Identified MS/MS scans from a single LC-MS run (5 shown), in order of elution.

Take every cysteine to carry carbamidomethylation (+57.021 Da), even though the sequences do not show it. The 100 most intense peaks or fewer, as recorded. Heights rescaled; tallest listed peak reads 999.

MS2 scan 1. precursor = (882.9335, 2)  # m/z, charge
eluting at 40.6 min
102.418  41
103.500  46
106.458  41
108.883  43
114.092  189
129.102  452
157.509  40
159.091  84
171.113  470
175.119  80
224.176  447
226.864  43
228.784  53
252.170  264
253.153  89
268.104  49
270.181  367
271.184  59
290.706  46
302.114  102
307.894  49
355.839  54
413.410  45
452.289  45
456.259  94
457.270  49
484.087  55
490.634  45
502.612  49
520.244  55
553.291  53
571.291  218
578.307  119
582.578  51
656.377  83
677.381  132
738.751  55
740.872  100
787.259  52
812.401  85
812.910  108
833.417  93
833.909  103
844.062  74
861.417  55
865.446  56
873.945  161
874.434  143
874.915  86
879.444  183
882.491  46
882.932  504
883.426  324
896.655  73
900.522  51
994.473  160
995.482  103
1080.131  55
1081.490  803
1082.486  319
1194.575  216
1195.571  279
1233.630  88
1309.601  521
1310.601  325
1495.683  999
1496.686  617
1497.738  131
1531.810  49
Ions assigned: 114.09: a1, 159.09: W immonium, 175.12: y1, 252.17: b2-H2O, 253.15: b2-NH3, 270.18: b2, 271.18: b2 isotope, 302.11: internal WD, 456.26: b3, 571.29: b4, 578.31: y4, 677.38: y5, 812.40: y13++, 812.91: y13++ isotope, 861.42: y7-H2O, 874.43: prec-NH3++, 879.44: y7, 882.93: prec++, 883.43: prec++ isotope, 994.47: y8, 995.48: y8 isotope, 1081.49: y9, 1082.49: y9 isotope, 1194.58: y10, 1195.57: y10 isotope, 1309.60: y11, 1310.60: y11 isotope, 1495.68: y12, 1496.69: y12 isotope
Putative peptide: (ac)-VKWDISDSDVQQFR
Match confidence: 0.99
Modifications: acetylation on the N-terminus
Calculated monoisotopic mass: 1763.8479 Da
Mass error: +2.6 ppm
Share of listed intensity explained: 67%
Taxon: Homo sapiens

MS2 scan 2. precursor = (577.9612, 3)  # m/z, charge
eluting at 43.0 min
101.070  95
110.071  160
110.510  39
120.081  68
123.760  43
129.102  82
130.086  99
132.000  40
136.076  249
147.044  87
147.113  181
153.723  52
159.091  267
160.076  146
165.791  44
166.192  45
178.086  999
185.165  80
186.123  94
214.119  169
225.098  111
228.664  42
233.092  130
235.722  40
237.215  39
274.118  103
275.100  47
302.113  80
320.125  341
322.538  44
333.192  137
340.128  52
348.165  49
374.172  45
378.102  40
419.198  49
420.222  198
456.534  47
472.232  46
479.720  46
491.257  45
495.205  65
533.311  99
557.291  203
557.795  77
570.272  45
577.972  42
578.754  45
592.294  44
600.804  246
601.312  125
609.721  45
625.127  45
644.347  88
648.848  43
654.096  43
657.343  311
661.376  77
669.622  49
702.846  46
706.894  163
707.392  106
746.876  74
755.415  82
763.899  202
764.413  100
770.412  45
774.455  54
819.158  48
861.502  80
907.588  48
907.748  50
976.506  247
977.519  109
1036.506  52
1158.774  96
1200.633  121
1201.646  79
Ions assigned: 101.07: Q immonium, 110.07: H immonium, 129.10: y1-H2O, 130.09: y1-NH3, 136.08: Y immonium, 147.11: y1, 159.09: W immonium, 178.09: a1, 186.12: internal NV-CO, 214.12: internal NV, 225.10: internal SH, 274.12: internal SW, 302.11: b2-H2O, 320.13: b2, 333.19: y2, 340.13: internal SHD, 419.20: b3, 420.22: y3, 479.72: b8++, 533.31: y4, 557.29: y9++, 557.80: y9++ isotope, 592.29: y10-NH3++, 600.80: y10++, 601.31: y10++ isotope, 644.35: y5-NH3, 657.34: y11++, 661.38: y5, 706.89: y12++, 707.39: y12++ isotope, 763.90: y13++, 774.46: y6, 976.51: y8
Putative peptide: (ac)-YNVISHDSIQISWK
Match confidence: 0.99
Modifications: acetylation on the N-terminus
Calculated monoisotopic mass: 1730.8628 Da
Mass error: -0.6 ppm
Share of listed intensity explained: 67%
Taxon: Homo sapiens

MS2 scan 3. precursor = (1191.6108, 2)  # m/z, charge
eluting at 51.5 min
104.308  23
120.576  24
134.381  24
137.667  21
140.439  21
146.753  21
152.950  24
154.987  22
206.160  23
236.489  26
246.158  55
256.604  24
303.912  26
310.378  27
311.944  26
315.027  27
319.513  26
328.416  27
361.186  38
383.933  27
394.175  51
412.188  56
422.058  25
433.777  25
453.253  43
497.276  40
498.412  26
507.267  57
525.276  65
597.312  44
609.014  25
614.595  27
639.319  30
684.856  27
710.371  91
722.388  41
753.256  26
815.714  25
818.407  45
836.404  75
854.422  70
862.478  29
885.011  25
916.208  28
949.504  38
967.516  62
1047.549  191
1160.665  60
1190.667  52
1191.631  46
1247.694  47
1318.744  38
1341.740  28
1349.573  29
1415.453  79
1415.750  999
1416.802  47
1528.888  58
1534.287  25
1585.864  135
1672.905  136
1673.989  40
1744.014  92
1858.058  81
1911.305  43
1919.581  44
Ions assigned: 246.16: y2, 361.19: y3, 394.18: b5-H2O, 412.19: b5, 453.25: internal PGLNA, 497.28: a6, 507.27: b6-H2O, 525.28: b6, 639.32: b7, 722.39: y6, 836.40: b10-H2O, 854.42: b10, 1047.55: y9, 1191.63: prec++, 1247.69: y11, 1415.75: y13, 1585.86: y15, 1672.91: y16
Putative peptide: (ac)-ASGPGLNASGIPASLPVEFTIDAR
Match confidence: 0.90
Modifications: acetylation on the N-terminus
Calculated monoisotopic mass: 2381.2227 Da
Mass error: -6.6 ppm
Share of listed intensity explained: 56%
Taxon: Homo sapiens

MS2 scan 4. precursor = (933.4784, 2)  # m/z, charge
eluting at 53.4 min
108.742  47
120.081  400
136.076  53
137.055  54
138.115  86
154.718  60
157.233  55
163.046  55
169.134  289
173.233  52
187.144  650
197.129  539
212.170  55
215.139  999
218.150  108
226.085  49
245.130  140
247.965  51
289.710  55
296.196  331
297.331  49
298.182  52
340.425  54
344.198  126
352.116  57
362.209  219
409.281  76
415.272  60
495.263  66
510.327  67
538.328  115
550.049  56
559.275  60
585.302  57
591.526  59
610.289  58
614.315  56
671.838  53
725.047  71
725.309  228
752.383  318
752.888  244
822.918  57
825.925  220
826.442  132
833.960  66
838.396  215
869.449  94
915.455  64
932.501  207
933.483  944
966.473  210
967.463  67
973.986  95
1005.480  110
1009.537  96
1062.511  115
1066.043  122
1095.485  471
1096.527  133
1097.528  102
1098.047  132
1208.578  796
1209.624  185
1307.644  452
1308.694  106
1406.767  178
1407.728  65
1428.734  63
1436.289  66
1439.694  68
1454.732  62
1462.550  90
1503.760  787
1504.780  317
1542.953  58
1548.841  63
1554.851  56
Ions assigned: 120.08: F immonium, 136.08: Y immonium, 187.14: a2, 197.13: b2-H2O, 215.14: b2, 218.15: y2, 245.13: internal FP, 296.20: internal PVV, 344.20: b3-H2O, 362.21: b3, 409.28: internal PVVL, 495.26: y4, 538.33: internal PVVLE, 610.29: y5, 725.31: y6, 752.38: y13++, 752.89: y13++ isotope, 825.93: y14++, 838.40: y7, 1095.49: y9, 1208.58: y10, 1307.64: y11, 1503.76: y13
Putative peptide: TLFPVVLEQLDDYNAK selected as M+1
Match confidence: 0.90
Modifications: none
Calculated monoisotopic mass: 1863.9618 Da
Share of listed intensity explained: 57%
Taxon: Homo sapiens

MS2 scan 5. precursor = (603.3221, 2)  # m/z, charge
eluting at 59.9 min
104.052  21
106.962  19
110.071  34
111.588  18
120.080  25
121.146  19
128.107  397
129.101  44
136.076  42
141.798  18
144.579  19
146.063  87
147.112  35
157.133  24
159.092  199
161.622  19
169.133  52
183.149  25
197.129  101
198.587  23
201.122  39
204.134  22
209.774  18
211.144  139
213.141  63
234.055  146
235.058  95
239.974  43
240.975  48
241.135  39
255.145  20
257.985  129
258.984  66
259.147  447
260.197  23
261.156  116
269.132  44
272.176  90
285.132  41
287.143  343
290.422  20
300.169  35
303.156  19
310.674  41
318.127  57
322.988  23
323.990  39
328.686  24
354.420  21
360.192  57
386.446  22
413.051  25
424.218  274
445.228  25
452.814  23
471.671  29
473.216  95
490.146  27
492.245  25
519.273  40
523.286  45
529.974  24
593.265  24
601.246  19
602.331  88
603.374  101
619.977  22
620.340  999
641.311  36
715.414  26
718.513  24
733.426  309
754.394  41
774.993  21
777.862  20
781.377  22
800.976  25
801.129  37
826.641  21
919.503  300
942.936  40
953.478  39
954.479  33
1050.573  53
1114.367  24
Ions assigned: 104.05: M immonium, 128.11: a1, 129.10: y1-H2O, 136.08: Y immonium, 147.11: y1, 159.09: W immonium, 169.13: internal PV-CO, 183.15: internal IP-CO, 197.13: internal PV, 204.13: y2, 211.14: internal IP, 259.15: a2, 261.16: y3, 269.13: b2-H2O, 272.18: internal WI-CO, 287.14: b2, 300.17: internal WI, 310.67: y6++, 318.13: internal MW, 360.19: internal PVY, 424.22: y4, 445.23: a3, 473.22: b3, 523.29: y5, 620.34: y6, 733.43: y7, 919.50: y8
Putative peptide: (ac)-LMWIPVYGGK
Match confidence: 0.99
Modifications: acetylation on the N-terminus
Calculated monoisotopic mass: 1204.6315 Da
Mass error: -1.5 ppm
Share of listed intensity explained: 67%
Taxon: Homo sapiens

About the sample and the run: Organism(s): Homo sapiens. Proteolytic enzyme: trypsin. Fragmented by HCD.